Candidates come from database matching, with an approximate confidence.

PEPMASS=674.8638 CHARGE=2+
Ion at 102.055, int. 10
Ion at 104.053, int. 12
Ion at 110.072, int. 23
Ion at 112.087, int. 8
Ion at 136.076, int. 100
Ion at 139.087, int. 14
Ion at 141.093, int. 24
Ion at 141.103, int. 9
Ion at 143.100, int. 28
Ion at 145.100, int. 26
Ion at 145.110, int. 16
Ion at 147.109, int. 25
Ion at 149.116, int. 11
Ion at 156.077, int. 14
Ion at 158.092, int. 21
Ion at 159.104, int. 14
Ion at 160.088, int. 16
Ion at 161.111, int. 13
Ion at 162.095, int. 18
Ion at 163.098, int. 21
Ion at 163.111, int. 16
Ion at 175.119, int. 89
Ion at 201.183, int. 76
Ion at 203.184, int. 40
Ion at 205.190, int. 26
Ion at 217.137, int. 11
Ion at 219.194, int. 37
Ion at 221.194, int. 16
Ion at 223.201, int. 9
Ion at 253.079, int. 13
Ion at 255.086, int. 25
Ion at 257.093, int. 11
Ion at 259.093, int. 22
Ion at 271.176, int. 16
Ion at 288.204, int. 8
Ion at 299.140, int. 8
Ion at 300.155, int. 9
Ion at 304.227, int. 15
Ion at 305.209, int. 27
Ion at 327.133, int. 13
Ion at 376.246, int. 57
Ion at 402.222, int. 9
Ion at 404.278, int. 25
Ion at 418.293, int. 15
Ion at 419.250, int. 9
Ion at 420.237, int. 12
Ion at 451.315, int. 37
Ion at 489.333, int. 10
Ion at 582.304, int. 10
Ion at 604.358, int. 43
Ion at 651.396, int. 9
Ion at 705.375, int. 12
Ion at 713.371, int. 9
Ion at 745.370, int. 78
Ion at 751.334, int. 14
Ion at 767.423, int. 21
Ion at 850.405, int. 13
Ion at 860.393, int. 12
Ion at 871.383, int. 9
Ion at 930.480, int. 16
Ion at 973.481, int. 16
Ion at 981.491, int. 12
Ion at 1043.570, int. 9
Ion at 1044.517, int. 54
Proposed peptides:
* (+304.21)-ALDYYMLR - 99%
Molecular formula: C55[13C]7H97N14[15N]O16S | Share of listed intensity explained: 38% | Source protein: Talin-1 (TLN1, Q9Y490) | Neutral mass: 1347.713 Da
Explained peaks: 104.053 -> immonium M, 112.087 -> immonium R-NH3, 136.076 -> immonium Y, 158.092 -> y1-NH3, 175.119 -> y1, 271.176 -> y2-NH3, 288.204 -> y2, 376.246 -> b1, 402.222 -> y3-NH3, 419.250 -> y3, 489.333 -> b2, 582.304 -> y4, 604.358 -> b3, 745.370 -> y5, 767.423 -> b4, 860.393 -> y6, 930.480 -> b5, 973.481 -> y7

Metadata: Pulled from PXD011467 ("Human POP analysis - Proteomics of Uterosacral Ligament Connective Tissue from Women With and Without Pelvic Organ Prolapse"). Sample organism: Homo sapiens. Digested with trypsin. Analysis was carried out on Q Exactive.